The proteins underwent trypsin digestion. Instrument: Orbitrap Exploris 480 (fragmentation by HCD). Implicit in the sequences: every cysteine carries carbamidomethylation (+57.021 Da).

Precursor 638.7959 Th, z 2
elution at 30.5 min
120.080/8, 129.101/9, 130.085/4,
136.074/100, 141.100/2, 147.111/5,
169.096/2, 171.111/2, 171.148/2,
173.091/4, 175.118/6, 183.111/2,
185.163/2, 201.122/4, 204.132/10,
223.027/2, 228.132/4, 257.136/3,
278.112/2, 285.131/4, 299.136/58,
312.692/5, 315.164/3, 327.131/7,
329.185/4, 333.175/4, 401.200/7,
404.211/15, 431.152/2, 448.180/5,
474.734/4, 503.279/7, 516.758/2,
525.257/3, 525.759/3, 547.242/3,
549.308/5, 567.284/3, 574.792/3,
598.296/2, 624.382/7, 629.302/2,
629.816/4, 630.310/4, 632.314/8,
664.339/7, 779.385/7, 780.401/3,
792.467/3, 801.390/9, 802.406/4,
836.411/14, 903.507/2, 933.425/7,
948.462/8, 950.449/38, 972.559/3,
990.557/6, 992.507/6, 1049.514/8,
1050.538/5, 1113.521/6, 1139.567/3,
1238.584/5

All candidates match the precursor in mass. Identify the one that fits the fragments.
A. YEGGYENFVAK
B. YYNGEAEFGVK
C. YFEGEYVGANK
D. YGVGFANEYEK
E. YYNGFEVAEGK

The answer is E. Matched fragment ions of the b and y series: 2 for A, 6 for B, 3 for C, 2 for D and 11 for E.

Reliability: 0.99
Peak annotations: 147.111 is y1; 204.132 is y2; 333.175 is y3; 404.211 is y4; 503.279 is y5; 632.314 is y6; 779.385 is y7; 836.411 is y8; 950.449 is y9; 1113.521 is y10; 327.131 is b2; 129.101 is y1-H2O; 130.085 is y1-NH3; 315.164 is y3-H2O; 933.425 is y9-NH3; 299.136 is a2; 171.111 is int. VA; 278.112 is int. YN; 448.180 is int. NGFE; 120.080 is Imm-F; 136.074 is Imm-Y